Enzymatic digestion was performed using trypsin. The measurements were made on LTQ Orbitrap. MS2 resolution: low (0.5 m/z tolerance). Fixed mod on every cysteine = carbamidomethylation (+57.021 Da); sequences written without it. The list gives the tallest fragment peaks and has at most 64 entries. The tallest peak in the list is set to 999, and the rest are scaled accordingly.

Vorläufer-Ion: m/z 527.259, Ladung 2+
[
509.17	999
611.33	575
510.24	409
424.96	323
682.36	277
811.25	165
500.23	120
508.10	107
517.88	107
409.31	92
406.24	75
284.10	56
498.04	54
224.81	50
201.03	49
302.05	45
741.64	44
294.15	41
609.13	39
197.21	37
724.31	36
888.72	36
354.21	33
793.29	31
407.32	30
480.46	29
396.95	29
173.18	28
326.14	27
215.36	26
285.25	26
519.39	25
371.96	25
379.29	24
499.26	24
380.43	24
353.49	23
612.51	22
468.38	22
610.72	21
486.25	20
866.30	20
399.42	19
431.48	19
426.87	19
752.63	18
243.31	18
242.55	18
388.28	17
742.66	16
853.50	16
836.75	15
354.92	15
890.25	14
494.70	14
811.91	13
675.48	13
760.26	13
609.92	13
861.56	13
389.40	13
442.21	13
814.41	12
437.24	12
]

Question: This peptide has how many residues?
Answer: Length: 9 residues.

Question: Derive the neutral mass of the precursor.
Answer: Taking the proton mass 1.00728 off the m/z and then multiplying by 2 gives 1052.503 Da.

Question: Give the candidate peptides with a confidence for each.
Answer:
1. EIEATTDFK [near certain, 99%]

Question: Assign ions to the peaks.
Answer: {"y2 +FK": 294.15, "y3 +D": 409.31, "y4 +T": 510.24, "y5 +T": 611.33, "y6 +A": 682.36, "y7 +E": 811.25, "y7(2+)": 406.24, "y7-18": 793.29, "b3-18": 354.21, "y5 M+1": 612.51}